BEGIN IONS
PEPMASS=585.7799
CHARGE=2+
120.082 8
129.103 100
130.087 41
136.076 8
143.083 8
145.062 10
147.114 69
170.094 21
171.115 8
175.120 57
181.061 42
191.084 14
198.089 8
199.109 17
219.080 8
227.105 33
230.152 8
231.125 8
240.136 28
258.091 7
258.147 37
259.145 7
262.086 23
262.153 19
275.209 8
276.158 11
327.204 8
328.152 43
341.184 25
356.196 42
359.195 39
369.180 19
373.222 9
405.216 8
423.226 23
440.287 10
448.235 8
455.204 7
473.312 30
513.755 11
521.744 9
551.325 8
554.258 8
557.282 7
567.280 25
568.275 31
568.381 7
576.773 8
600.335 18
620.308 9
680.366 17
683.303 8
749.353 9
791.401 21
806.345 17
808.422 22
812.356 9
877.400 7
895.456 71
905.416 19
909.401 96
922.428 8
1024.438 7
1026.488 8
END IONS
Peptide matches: {"GSMSQEKFEK": "99%"}
Modifications: none
Formula: C49H79N13O18S
Error: +5.6 ppm
Matched intensity: 38%
Measured neutral mass: 1169.545 Da
Residues the ladder does not order: G1-S2
Peak labels:
m/z 147.114: y1
m/z 276.158: y2
m/z 423.226: y3
m/z 551.325: y4
m/z 680.366: y5
m/z 808.422: y6
m/z 895.456: y7
m/z 448.235: y7++
m/z 1026.488: y8
m/z 513.755: y8++
m/z 145.062: b2
m/z 1024.438: b9
m/z 129.103: y1-H2O
m/z 130.087: y1-NH3
m/z 258.147: y2-H2O
m/z 405.216: y3-H2O
m/z 791.401: y6-NH3
m/z 258.091: b3-H2O
m/z 877.400: b8-H2O
m/z 576.773: precursor-H2O++
m/z 120.082: immonium F

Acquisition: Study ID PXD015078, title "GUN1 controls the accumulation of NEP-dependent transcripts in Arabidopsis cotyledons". The sample was taken from Arabidopsis thaliana. Sample conditions: strain: Col-0; genotype: wild type; material: seedlings (cotyledons); treatment: lincomycin; time: 6 days after sowing; extract: soluble protein fraction. Digested with trypsin. Acquired on Q Exactive.